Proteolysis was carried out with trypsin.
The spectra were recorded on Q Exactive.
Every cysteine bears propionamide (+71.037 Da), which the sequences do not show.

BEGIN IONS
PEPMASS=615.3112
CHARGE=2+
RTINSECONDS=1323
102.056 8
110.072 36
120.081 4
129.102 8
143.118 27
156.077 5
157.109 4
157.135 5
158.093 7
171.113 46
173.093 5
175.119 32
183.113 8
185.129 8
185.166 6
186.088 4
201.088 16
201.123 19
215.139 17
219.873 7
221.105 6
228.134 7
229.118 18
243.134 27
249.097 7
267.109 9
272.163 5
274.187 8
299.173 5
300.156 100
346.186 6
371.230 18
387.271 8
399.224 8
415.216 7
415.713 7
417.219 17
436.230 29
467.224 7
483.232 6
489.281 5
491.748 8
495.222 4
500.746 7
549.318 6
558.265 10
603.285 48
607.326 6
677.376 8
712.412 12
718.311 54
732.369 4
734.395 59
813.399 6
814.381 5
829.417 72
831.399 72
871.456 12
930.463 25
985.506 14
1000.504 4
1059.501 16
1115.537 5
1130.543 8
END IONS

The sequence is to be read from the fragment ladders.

The uncharged mass of the precursor at m/z 615.3112 (2+) is 1228.608 Da.

y fragments, read from the C-terminus, starting with one water and one proton (19.018):
y1 175.119: +156.101 = R
y3 346.186: +171.067 = possibly G + N (order not shown)
y4 417.219: +71.033 = A
y? 603.285: +186.066 = possibly W, or A + D, or E + G (order not shown)
y? 718.311: +115.026 = D
y? 831.399: +113.088 = L/I
y? 930.463: +99.064 = V
y? 1059.501: +129.038 = E
y? 1130.543: +71.042 = A
Step from the final y ion to the whole peptide (MH+): 99.07 = V

b ladder (N-terminus first), start = proton (1.007):
b2 171.113: +170.106 = possibly A + V, or G + L/I (order not shown)
b3 300.156: +129.043 = E
b4 399.224: +99.068 = V
b? 813.399: +414.175 = an unassigned stretch

Sequence with mass gaps: VAEVLD{186.066}A{171.067}R. L stands for leucine or isoleucine, which have the same mass.

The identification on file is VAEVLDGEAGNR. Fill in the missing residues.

GE weighs 186.064, for the gap of 186.066.
GN weighs 171.064, for the gap of 171.067.
Whole peptide: calculated 1228.605 Da, measured 1228.608.

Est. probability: 0.99
Assignments: 102.056: Imm-E | 143.118: a2 | 157.109: y1-18 | 158.093: y1-17 | 171.113: b2 | 173.093: int(AE-28) | 175.119: y1 | 201.088: int(AE) | 201.123: int(EV-28) | 229.118: int(EV) | 272.163: a3 | 300.156: b3 | 346.186: y3 | 371.230: a4 | 399.224: b4 | 417.219: y4 | 603.285: y6 | 718.311: y7 | 813.399: b8 | 831.399: y8 | 930.463: y9 | 1059.501: y10 | 1130.543: y11
Another precursor seems to contribute: IEGVPENNVTR [z=2] - 243.134: b2 | 489.281: y4 | 732.369: y6 | 829.417: y7 | 985.506: y9